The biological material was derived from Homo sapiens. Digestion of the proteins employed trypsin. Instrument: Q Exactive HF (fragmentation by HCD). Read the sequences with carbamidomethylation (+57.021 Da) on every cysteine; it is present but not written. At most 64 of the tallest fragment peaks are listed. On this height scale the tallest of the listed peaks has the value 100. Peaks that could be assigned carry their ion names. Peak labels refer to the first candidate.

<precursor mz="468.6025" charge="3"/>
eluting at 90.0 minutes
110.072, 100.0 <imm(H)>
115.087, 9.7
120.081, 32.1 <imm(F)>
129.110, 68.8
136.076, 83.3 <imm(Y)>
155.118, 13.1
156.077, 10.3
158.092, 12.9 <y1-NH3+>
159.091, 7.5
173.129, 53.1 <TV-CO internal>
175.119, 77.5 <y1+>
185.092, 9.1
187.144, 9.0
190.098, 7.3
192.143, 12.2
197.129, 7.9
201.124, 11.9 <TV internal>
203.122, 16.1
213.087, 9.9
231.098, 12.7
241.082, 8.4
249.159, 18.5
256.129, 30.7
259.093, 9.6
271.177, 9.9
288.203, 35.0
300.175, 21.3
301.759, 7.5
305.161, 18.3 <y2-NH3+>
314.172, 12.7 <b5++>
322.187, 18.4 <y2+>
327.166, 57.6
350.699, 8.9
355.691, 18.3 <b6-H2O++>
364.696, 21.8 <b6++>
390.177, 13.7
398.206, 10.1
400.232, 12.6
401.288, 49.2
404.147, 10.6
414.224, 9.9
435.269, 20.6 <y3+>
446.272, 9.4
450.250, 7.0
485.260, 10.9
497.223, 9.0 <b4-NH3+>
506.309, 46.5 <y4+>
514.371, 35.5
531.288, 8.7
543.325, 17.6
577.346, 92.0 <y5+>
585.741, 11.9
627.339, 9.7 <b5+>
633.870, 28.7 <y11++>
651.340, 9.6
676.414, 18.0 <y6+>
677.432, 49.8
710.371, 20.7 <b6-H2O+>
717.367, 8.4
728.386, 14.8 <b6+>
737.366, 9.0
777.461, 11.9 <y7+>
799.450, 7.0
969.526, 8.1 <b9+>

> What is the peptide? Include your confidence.
HGRYLTVAAIFR (secure, 99%)

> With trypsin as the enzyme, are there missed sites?
Yes, 1: after R3.

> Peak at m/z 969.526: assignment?
m/z 969.526: b9+, the first 9 residues (HGRYLTVAA), charge 1+.

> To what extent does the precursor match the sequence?
The expected m/z is 468.6017, making the error +1.6 ppm.

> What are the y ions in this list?
y1, y2, y3, y4, y5, y6, y7 and y11.